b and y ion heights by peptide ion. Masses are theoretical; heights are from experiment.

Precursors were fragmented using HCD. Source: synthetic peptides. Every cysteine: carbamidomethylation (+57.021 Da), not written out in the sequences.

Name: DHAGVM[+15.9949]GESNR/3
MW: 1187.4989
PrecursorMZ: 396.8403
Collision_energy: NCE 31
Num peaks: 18
175.119 288 y1+
188.601 18 y3++
240.614 6 b5++
253.093 148 b2+
281.633 4 y5++
289.162 59 y2+
314.131 173 b6++
324.130 154 b3+
342.642 33 b7++
355.150 32 y6++
376.194 665 y3+
381.152 318 b4+
480.220 902 b5+
505.237 147 y4+
562.258 999 y5+
627.255 70 b6+
684.277 51 b7+
709.293 17 y6+

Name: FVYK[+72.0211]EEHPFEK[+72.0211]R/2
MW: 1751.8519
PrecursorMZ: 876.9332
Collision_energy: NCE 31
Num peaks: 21
175.119 999 y1+
247.144 208 b2+
375.235 263 y2+
410.207 61 b3+
504.278 105 y3+
551.764 29 b8++
572.275 62 y8++
651.346 102 y4+
672.333 147 y9++
748.399 940 y5+
753.865 189 y10++
789.877 58 b11++
868.409 165 b6+
885.458 260 y6+
1005.468 96 b7+
1014.500 165 y7+
1143.543 182 y8+
1249.589 33 b9+
1343.659 183 y9+
1378.631 10 b10+
1506.722 71 y10+

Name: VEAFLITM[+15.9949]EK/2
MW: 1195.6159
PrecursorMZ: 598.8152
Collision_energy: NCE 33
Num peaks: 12
147.113 76 y1+
229.118 999 b2+
276.155 59 y2+
300.155 436 b3+
423.191 181 y3+
447.224 41 b4+
524.238 544 y4+
637.323 449 y5+
750.407 389 y6+
897.475 185 y7+
968.512 404 y8+
1097.555 103 y9+

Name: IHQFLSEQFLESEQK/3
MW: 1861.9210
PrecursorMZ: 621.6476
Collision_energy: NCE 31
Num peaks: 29
147.113 156 y1+
246.127 4 y4++
251.150 160 b2+
275.171 115 y2+
363.700 36 b6++
367.190 40 y6++
379.209 119 b3+
404.214 35 y3+
428.222 78 b7++
491.246 232 y4+
492.251 100 b8++
526.277 171 b4+
565.785 61 b9++
620.289 306 y5+
622.327 999 b10++
639.361 239 b5+
726.393 75 b6+
730.364 2 b12++
733.373 345 y6+
794.886 11 b13++
855.436 48 b7+
875.426 11 y14++
880.441 180 y7+
983.495 142 b8+
1008.500 21 y8+
1130.563 59 b9+
1137.542 14 y9+
1224.574 4 y10+
1243.647 5 b10+

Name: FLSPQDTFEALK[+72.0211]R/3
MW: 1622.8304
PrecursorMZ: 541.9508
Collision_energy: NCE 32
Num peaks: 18
175.119 433 y1+
244.663 56 y3++
261.160 417 b2+
280.182 145 y4++
375.235 370 y2+
418.237 16 y6++
488.319 665 y3+
559.356 999 y4+
573.303 52 b5+
638.830 94 y10++
682.346 105 y11++
688.330 41 b6+
688.399 719 y5+
789.378 197 b7+
835.467 376 y6+
936.515 81 y7+
1051.542 84 y8+
1179.600 37 y9+